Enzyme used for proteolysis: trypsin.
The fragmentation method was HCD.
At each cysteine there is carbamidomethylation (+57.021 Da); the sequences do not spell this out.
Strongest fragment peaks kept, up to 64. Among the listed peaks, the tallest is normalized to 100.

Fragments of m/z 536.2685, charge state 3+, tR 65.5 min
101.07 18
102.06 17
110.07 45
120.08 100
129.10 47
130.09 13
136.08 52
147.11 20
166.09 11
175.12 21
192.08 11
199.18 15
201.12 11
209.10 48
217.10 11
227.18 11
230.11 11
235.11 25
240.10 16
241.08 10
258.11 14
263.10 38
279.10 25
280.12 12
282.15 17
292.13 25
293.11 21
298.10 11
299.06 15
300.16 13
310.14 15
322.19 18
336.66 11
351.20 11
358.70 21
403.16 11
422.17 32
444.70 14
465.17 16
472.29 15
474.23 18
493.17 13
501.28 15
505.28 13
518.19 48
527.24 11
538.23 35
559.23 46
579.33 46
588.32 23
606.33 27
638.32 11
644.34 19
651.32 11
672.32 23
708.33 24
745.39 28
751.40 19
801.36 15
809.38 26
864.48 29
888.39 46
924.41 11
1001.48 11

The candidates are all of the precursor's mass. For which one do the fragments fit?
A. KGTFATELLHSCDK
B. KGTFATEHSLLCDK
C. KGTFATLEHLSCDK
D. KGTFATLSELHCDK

KGTFATLSELHCDK (D).

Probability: 99%
Peaks accounted for: y1 147.11 | y3 422.17 | y4 559.23 | y4(2+) 280.12 | y5 672.32 | y5(2+) 336.66 | y6 801.36 | y7 888.39 | y7(2+) 444.70 | y8 1001.48 | b5 505.28 | b6 606.33 | y1-18 129.10 | y1-17 130.09 | b6-18 588.32 | b7-18(2+) 351.20 | imm. E 102.06 | imm. H 110.07 | imm. F 120.08